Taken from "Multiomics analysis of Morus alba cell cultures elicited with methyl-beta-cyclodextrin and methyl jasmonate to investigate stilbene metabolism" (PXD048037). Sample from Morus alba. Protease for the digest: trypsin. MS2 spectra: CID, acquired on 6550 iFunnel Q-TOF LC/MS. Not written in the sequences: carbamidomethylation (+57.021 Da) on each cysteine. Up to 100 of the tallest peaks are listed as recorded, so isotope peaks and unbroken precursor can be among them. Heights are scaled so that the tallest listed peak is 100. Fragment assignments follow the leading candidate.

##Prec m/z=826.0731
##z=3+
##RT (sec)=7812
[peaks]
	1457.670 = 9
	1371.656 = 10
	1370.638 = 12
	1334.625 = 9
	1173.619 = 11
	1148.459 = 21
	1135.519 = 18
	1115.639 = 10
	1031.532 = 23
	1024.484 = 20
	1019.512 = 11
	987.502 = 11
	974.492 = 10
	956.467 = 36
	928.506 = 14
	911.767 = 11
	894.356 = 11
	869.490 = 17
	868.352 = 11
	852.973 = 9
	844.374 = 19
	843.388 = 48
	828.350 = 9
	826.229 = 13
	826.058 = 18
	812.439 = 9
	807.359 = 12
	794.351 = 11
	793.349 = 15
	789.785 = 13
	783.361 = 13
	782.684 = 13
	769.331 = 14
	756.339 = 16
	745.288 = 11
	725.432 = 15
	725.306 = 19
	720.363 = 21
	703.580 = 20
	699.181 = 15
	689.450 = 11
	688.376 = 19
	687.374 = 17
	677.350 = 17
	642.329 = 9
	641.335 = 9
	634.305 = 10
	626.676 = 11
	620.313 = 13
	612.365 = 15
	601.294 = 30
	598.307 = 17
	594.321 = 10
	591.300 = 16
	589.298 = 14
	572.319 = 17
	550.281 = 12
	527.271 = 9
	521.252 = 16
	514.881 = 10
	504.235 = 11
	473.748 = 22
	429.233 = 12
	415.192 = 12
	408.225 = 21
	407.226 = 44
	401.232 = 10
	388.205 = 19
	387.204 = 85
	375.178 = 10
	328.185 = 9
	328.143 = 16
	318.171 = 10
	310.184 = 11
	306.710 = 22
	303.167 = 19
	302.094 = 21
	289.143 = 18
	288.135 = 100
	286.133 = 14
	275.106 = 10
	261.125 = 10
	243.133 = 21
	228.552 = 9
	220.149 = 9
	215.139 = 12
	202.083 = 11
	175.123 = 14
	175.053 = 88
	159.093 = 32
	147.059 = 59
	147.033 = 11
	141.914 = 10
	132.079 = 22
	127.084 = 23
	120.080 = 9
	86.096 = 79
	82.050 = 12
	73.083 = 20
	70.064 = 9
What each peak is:
70.06: imm(P)
86.10: imm(L/I)
120.08: imm(F)
147.06: a1
175.05: b1
288.14: b2
302.09: internal-GDE
387.20: b3
388.21: b3 isotope
407.23: y3
429.23: internal-DLLS
793.35: b6
794.35: b6 isotope
843.39: y7
956.47: y8
1019.51: b8
1370.64: y12
1457.67: y13
Top hit: (+43.01)-MLVYQDLLSGDELLSDSFPYK
Conf.: 0.90
Modifications: carbamylation on the N-terminus
Chemical formula: C112H170N24O37S
Theoretical neutral mass: 2475.1879 Da
Precursor mass error: +3.8 ppm
Intensity explained: 36%
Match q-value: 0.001
Order not shown by the fragments: Y4-D6, G10-L13, S15-F18, P19-K21